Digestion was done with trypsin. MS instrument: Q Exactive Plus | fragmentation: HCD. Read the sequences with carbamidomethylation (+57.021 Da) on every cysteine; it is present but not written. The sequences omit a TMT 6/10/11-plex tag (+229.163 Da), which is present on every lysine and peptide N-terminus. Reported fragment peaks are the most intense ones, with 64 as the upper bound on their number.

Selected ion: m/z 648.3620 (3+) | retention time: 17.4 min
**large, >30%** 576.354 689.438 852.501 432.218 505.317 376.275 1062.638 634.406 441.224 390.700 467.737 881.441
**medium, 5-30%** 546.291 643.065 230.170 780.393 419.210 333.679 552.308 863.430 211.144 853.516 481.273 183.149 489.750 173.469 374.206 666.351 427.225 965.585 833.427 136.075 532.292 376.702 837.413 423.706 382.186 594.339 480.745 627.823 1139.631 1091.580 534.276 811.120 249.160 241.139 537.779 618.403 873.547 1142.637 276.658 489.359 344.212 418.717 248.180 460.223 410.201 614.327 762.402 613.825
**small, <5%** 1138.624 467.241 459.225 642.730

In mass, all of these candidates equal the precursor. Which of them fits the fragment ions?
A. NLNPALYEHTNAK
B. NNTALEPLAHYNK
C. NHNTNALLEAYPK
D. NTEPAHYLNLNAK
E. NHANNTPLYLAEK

E, sequence NHANNTPLYLAEK. Matched b and y fragment ions: 5 for A, 2 for B, 7 for C, 2 for D and 22 for E.

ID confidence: confident, 99%
Fragment assignments: Imm-Y 136.075; internal-PL-CO 183.149; internal-PL 211.144; cleaved tag 230.170; b2 2+ 241.139; b3 2+ 276.658; b4 2+ 333.679; b1 344.212; internal-PLY 374.206; y1 376.275; b5-NH3 2+ 382.186; b5 2+ 390.700; b6-H2O 2+ 432.218; b6 2+ 441.224; b7-H2O 2+ 480.745; b2 481.273; b7 2+ 489.750; y2 505.317; b8-NH3 2+ 537.779; b8 2+ 546.291; b3 552.308; y3 576.354; b9 2+ 627.823; b4 666.351; y4 689.438; b5 780.393; y5 852.501; b6-H2O 863.430; b6 881.441; y6 965.585; y7 1062.638; b8 1091.580